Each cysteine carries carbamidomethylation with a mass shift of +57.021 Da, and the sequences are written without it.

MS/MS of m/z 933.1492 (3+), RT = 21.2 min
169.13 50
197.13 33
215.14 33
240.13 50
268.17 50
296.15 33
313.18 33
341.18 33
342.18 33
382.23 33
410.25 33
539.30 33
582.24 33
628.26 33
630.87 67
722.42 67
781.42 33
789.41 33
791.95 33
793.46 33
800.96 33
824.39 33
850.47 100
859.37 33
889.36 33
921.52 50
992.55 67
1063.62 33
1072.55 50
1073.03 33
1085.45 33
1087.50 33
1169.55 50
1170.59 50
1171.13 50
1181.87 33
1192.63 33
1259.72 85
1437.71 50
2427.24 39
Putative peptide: EVAASPVDNSDLPAATPVAAAGAPEHIVK
Est. probability: 90%
PTMs: none; Error: -1.3 ppm; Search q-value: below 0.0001; Observed mass: 2796.426 Da; Order not fixed by the main ion series: E1-A4, S5-V7, D8-A15, P17-A19, E25-K29
Annotation:
850.47 → y8
1259.72 → y13
722.42 → y6
992.55 → y10
240.13 → internal PAA
921.52 → y9
1072.55 → y22^2+
1437.71 → b15
2427.24 → y25
313.18 → y5^2+
341.18 → internal PAAT
793.46 → y7

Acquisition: The sample: organism: Schwanniomyces etchellsii; strain: CECT 11406; material: yeast cells. Digested with trypsin. The measurements were made on TripleTOF 6600+.